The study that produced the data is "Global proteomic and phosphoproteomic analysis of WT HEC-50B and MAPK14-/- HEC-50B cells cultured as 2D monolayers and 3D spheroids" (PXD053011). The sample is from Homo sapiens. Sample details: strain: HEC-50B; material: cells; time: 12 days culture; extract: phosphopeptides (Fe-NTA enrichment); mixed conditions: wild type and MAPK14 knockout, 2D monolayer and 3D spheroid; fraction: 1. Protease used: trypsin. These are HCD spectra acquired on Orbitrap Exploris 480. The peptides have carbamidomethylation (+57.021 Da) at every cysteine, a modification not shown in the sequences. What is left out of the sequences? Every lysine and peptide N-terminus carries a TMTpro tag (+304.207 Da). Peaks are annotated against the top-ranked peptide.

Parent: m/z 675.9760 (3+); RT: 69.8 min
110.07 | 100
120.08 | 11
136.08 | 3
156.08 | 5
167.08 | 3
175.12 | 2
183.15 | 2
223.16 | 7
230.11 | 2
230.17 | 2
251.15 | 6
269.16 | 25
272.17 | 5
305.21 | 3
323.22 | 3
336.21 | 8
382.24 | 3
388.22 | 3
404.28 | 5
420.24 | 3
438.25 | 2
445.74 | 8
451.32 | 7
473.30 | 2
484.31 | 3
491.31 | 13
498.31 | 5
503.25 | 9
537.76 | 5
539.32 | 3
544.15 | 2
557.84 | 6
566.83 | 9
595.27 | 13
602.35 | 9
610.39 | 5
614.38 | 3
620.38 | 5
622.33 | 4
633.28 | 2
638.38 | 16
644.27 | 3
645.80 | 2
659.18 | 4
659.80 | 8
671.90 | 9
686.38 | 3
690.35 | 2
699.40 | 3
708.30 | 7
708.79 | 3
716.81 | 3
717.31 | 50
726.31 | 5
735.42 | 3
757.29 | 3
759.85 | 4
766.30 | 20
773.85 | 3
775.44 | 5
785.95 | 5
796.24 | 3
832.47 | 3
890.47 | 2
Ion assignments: y2 at 269.16, y3 at 382.24, b1 at 404.28, b2 at 491.31, b3 at 638.38, b4 at 775.44, b4(2+) at 388.22, b5 at 890.47, b5(2+) at 445.74, b6(2+) at 503.25, b8(2+) at 644.27, b9(2+) at 708.79, b10(2+) at 766.30, y2-H2O at 251.15, b2-H2O at 473.30, b3-H2O at 620.38, b7-H3PO4(2+) at 537.76, b8-H3PO4(2+) at 595.27, b9-H3PO4(2+) at 659.80, b10-H3PO4(2+) at 717.31, b10-H2O(2+) at 757.29, b11-H3PO4(2+) at 773.85, a3 at 610.39, imm. H at 110.07, imm. F at 120.08, cleaved tag at 305.21
Rank 1: VSFHDDS[Phospho]DEDLLHI (prob. 0.99)
Elemental formula: C79[13C]7H130N19[15N]2O33P; Theoretical neutral mass: 2024.9053 Da; Share of listed intensity explained: 68%; Protein match: Cation-independent mannose-6-phosphate receptor (IGF2R, P11717); Neutral mass: 2024.906 Da; Peptide ends: one end was not made by the enzyme; Residues the ladder does not order: S7-D8, H13-I14